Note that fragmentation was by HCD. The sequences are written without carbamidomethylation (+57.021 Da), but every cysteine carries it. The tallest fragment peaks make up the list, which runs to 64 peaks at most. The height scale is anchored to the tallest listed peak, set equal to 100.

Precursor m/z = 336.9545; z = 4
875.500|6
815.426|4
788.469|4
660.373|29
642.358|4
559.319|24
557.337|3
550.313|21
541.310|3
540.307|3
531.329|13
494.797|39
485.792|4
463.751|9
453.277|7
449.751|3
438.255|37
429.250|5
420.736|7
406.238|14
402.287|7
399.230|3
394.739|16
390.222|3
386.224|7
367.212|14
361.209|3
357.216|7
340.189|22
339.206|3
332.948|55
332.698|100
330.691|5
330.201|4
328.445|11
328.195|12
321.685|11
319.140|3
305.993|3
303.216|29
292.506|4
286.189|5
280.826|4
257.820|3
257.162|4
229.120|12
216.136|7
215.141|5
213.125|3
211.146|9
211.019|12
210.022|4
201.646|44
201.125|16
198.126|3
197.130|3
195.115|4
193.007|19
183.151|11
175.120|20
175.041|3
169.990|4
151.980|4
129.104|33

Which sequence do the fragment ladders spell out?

Converting the precursor at m/z 336.9545 (4+) to neutral mass gives 1343.789 Da.

With water plus a proton (19.018) as the starting point, the y ladder from the C-terminus reads:
y1 175.120: +156.102 = R
y2 303.216: +128.096 = K
y3 402.287: +99.071 = V
y4 531.329: +129.042 = E
y5 660.373: +129.044 = E
y6 788.469: +128.096 = K
y7 875.500: +87.031 = S
Gap from the last y ion to MH+: 469.30 = a gap (residues unknown)

b series read N-terminus first; origin at a proton (1.007):
b? 357.216: +356.209 = a gap (residues unknown)
b? 557.337: +200.121 = tentatively L/I + S, or T + V, order unknown

Between the cleavages of b 357.216 and y 875.500, by the precursor mass: 113.09 = L/I

The steps fix (356.209 Da)LSKEEVKR, where a mass stands for residues that they leave open. Read L as L or I.

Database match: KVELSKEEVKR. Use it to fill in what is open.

The gap of 356.209 is KVE, calculated 356.206.
Total: 1343.777 Da calculated, 1343.789 Da from the precursor.

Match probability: 0.99
Peaks accounted for:
ion	m/z
y_1	175.120
int(SK-H2O)	198.126
int(LS)	201.125
y_3^2	201.646
b_2-NH3	211.146
int(SK)	216.136
int(VE)	229.120
y_4-H2O^2	257.162
y_2-NH3	286.189
y_7^3	292.506
y_2	303.216
y_5-H2O^2	321.685
y_8^3	330.201
y_5^2	330.691
p-NH3^4	332.698
p-NH3^4 isotope	332.948
b_3-H2O	339.206
b_3-NH3	340.189
b_3	357.216
y_6-NH3^2	386.224
y_6^2	394.739
b_7-NH3^2	399.230
y_3	402.287
y_10^3	406.238
y_7-H2O^2	429.250
y_7^2	438.255
b_4-NH3	453.277
b_8-NH3^2	463.751
y_8-H2O^2	485.792
y_8^2	494.797
y_4	531.329
b_5-NH3	540.307
y_9-H2O^2	550.313
b_5	557.337
y_9^2	559.319
y_5-H2O	642.358
y_5	660.373
y_6	788.469
y_7	875.500